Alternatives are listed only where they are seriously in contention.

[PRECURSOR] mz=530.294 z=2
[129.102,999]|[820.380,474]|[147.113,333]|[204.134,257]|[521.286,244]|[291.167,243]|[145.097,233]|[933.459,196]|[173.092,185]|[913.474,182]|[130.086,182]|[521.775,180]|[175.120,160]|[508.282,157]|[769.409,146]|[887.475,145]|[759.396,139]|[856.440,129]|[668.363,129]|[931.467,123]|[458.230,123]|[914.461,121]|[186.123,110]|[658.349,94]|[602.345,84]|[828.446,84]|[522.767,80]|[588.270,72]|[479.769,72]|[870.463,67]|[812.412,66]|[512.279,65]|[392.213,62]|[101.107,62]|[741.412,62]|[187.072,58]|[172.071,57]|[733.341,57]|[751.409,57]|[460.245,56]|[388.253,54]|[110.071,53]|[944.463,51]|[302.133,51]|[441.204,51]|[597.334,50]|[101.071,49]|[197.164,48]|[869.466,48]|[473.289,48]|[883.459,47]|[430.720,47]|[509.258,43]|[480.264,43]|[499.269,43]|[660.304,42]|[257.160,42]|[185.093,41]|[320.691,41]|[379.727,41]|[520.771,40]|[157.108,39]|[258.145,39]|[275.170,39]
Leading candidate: TAERPLTSGK
Est. probability: 99%
Runners-up: none
Formula: C44H78N14O16 | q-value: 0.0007 | Protein match: 4-hydroxybenzoate octaprenyltransferase (ubiA, Q2SZ16) | Residues: 76-85
Interpreted peaks:
[129.102,999] = y1-H2O|[820.380,474] = ?|[147.113,333] = y1|[204.134,257] = y2|[521.286,244] = precursor-H2O²⁺|[291.167,243] = y3|[145.097,233] = a2|[933.459,196] = ?|[173.092,185] = b2|[913.474,182] = b9|[130.086,182] = y1-NH3|[521.775,180] = precursor-NH3²⁺|[175.120,160] = ?|[508.282,157] = ?|[769.409,146] = b7|[887.475,145] = ?|[759.396,139] = ?|[856.440,129] = b8|[668.363,129] = b6|[931.467,123] = ?|[458.230,123] = b4|[914.461,121] = ?|[186.123,110] = y2-H2O|[658.349,94] = ?|[602.345,84] = y6|[828.446,84] = ?|[522.767,80] = ?|[588.270,72] = ?|[479.769,72] = y9²⁺|[870.463,67] = y8-NH3|[812.412,66] = ?|[512.279,65] = ?|[392.213,62] = y4|[101.107,62] = imm(K)|[741.412,62] = y7-NH3|[187.072,58] = ?|[172.071,57] = ?|[733.341,57] = ?|[751.409,57] = b7-H2O|[460.245,56] = ?|[388.253,54] = ?|[110.071,53] = ?|[944.463,51] = ?|[302.133,51] = b3|[441.204,51] = b4-NH3|[597.334,50] = ?|[101.071,49] = ?|[197.164,48] = ?|[869.466,48] = ?|[473.289,48] = ?|[883.459,47] = ?|[430.720,47] = ?|[509.258,43] = ?|[480.264,43] = ?|[499.269,43] = ?|[660.304,42] = ?|[257.160,42] = ?|[185.093,41] = ?|[320.691,41] = ?|[379.727,41] = y7²⁺|[520.771,40] = ?|[157.108,39] = ?|[258.145,39] = ?|[275.170,39] = ?

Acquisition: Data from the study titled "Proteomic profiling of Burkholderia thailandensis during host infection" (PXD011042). Organisms in this study: Homo sapiens and Burkholderia thailandensis. Digestion: trypsin. What were the spectra measured on? Q Exactive.